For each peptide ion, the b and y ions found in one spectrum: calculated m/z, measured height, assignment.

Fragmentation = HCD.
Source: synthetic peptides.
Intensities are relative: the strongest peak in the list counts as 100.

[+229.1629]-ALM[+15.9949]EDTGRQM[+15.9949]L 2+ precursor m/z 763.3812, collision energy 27
```
* (279.137 m/z, 7.0) (y2)
* (301.207 m/z, 16.0) (b1)
* (407.196 m/z, 4.0) (y3)
* (414.291 m/z, 16.0) (b2)
* (560.287 m/z, 15.0) (b8++)
* (561.327 m/z, 7.0) (b3)
* (620.318 m/z, 5.0) (y5)
* (624.316 m/z, 5.0) (b9++)
* (690.369 m/z, 16.0) (b4)
* (697.834 m/z, 16.0) (b10++)
* (721.366 m/z, 100.0) (y6)
* (805.396 m/z, 79.0) (b5)
* (836.393 m/z, 8.0) (y7)
* (906.444 m/z, 4.0) (b6)
* (965.436 m/z, 4.0) (y8)
* (1112.471 m/z, 5.0) (y9)
* (1225.555 m/z, 4.0) (y10)
```

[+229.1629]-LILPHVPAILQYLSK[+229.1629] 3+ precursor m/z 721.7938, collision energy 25
```
* (343.254 m/z, 1.0) (b1)
* (376.276 m/z, 16.0) (y1)
* (402.271 m/z, 86.0) (b5++)
* (434.260 m/z, 2.0) (y5++)
* (451.805 m/z, 68.0) (b6++)
* (456.338 m/z, 3.0) (b2)
* (463.308 m/z, 44.0) (y2)
* (500.331 m/z, 4.0) (b7++)
* (535.850 m/z, 27.0) (b8++)
* (569.422 m/z, 18.0) (b3)
* (576.392 m/z, 40.0) (y3)
* (592.392 m/z, 42.0) (b9++)
* (631.390 m/z, 100.0) (y9++)
* (648.934 m/z, 44.0) (b10++)
* (666.475 m/z, 4.0) (b4)
* (680.924 m/z, 12.0) (y10++)
* (712.963 m/z, 65.0) (b11++)
* (739.455 m/z, 48.0) (y4)
* (794.495 m/z, 45.0) (b12++)
* (797.980 m/z, 2.0) (y12++)
* (803.534 m/z, 23.0) (b5)
* (851.037 m/z, 25.0) (b13++)
* (867.514 m/z, 39.0) (y5)
* (894.553 m/z, 9.0) (b14++)
* (902.602 m/z, 68.0) (b6)
* (980.598 m/z, 28.0) (y6)
* (1093.682 m/z, 6.0) (y7)
* (1164.719 m/z, 3.0) (y8)
* (1183.776 m/z, 2.0) (b9)
* (1261.772 m/z, 49.0) (y9)
* (1296.860 m/z, 2.0) (b10)
* (1360.840 m/z, 1.0) (y10)
```

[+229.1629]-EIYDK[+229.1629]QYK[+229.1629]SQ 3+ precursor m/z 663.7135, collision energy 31
```
* (147.076 m/z, 5.3) (y1)
* (359.213 m/z, 21.1) (b1)
* (472.297 m/z, 10.5) (b2)
* (554.326 m/z, 7.9) (b5++)
* (591.366 m/z, 13.2) (y3)
* (618.355 m/z, 13.2) (b6++)
* (620.377 m/z, 100.0) (y6++)
* (635.360 m/z, 10.5) (b3)
* (677.890 m/z, 7.9) (y7++)
* (699.887 m/z, 10.5) (b7++)
* (750.387 m/z, 76.3) (b4)
* (754.430 m/z, 13.2) (y4)
* (759.422 m/z, 21.1) (y8++)
* (815.964 m/z, 26.3) (y9++)
* (882.488 m/z, 7.9) (y5)
```

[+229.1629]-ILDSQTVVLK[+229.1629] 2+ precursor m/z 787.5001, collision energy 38
```
* (343.254 m/z, 100.0) (b1)
* (376.276 m/z, 98.0) (y1)
* (456.338 m/z, 34.0) (b2)
* (489.360 m/z, 70.0) (y2)
* (571.365 m/z, 98.0) (b3)
* (588.428 m/z, 42.0) (y3)
* (658.397 m/z, 16.0) (b4)
* (687.497 m/z, 16.0) (y4)
* (786.456 m/z, 22.0) (b5)
* (887.504 m/z, 28.0) (b6)
* (916.603 m/z, 3.0) (y6)
* (986.572 m/z, 23.0) (b7)
* (1003.635 m/z, 16.0) (y7)
* (1085.640 m/z, 16.0) (b8)
* (1118.662 m/z, 7.0) (y8)
* (1198.724 m/z, 4.0) (b9)
* (1231.746 m/z, 5.0) (y9)
```

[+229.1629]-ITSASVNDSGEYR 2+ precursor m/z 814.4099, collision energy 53
```
* (175.119 m/z, 100.0) (y1)
* (338.182 m/z, 73.0) (y2)
* (343.254 m/z, 62.0) (b1)
* (444.302 m/z, 31.0) (b2)
* (467.225 m/z, 1.0) (y3)
* (524.246 m/z, 4.0) (y4)
* (531.334 m/z, 38.0) (b3)
* (602.371 m/z, 27.0) (b4)
* (611.278 m/z, 26.0) (y5)
* (689.403 m/z, 21.0) (b5)
* (788.472 m/z, 2.0) (b6)
* (902.514 m/z, 1.0) (b7)
* (1017.541 m/z, 1.0) (b8)
```

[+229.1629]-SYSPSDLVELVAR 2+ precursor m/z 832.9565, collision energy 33
```
* (175.119 m/z, 46.0) (y1)
* (246.156 m/z, 9.0) (y2)
* (317.202 m/z, 47.0) (b1)
* (345.224 m/z, 6.0) (y3)
* (458.309 m/z, 44.0) (y4)
* (480.266 m/z, 39.0) (b2)
* (567.298 m/z, 62.0) (b3)
* (686.420 m/z, 8.0) (y6)
* (751.382 m/z, 6.0) (b5)
* (799.504 m/z, 93.0) (y7)
* (866.409 m/z, 100.0) (b6)
* (914.531 m/z, 7.0) (y8)
* (979.493 m/z, 38.0) (b7)
* (1001.563 m/z, 3.0) (y9)
* (1078.562 m/z, 19.0) (b8)
* (1098.615 m/z, 69.0) (y10)
* (1185.647 m/z, 44.0) (y11)
* (1207.604 m/z, 45.0) (b9)
* (1320.688 m/z, 14.0) (b10)
* (1348.711 m/z, 32.0) (y12)
* (1419.757 m/z, 8.0) (b11)
* (1490.794 m/z, 12.0) (b12)
```

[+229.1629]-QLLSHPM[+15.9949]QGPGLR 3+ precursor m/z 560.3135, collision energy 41
```
* (175.119 m/z, 40.3) (y1)
* (221.642 m/z, 1.5) (y4++)
* (288.203 m/z, 3.0) (y2)
* (345.224 m/z, 3.0) (y3)
* (358.229 m/z, 71.6) (b1)
* (404.748 m/z, 19.4) (b5++)
* (436.226 m/z, 16.4) (y8++)
* (442.277 m/z, 20.9) (y4)
* (453.274 m/z, 3.0) (b6++)
* (471.313 m/z, 86.6) (b2)
* (499.299 m/z, 50.7) (y5)
* (526.792 m/z, 3.0) (b7++)
* (584.397 m/z, 86.6) (b3)
* (590.821 m/z, 1.5) (b8++)
* (619.332 m/z, 3.0) (b9++)
* (627.357 m/z, 44.8) (y6)
* (671.429 m/z, 100.0) (b4)
* (774.393 m/z, 10.4) (y7)
* (871.445 m/z, 7.5) (y8)
```

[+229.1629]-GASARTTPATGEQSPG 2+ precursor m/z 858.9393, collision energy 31
```
* (173.092 m/z, 32.0) (y2)
* (260.124 m/z, 13.0) (y3)
* (388.183 m/z, 1.0) (y4)
* (445.261 m/z, 2.0) (b3)
* (572.320 m/z, 3.0) (b10++)
* (600.830 m/z, 2.0) (b11++)
* (665.352 m/z, 19.0) (b12++)
* (672.399 m/z, 2.0) (b5)
* (729.381 m/z, 42.0) (b13++)
* (772.897 m/z, 100.0) (b14++)
* (821.423 m/z, 3.0) (b15++)
* (843.384 m/z, 6.0) (y9)
* (874.494 m/z, 8.0) (b7)
* (944.432 m/z, 1.0) (y10)
* (1042.584 m/z, 3.0) (b9)
* (1143.632 m/z, 3.0) (b10)
* (1272.618 m/z, 2.0) (y13)
* (1329.696 m/z, 6.0) (b12)
* (1457.755 m/z, 6.0) (b13)
* (1544.787 m/z, 7.0) (b14)
```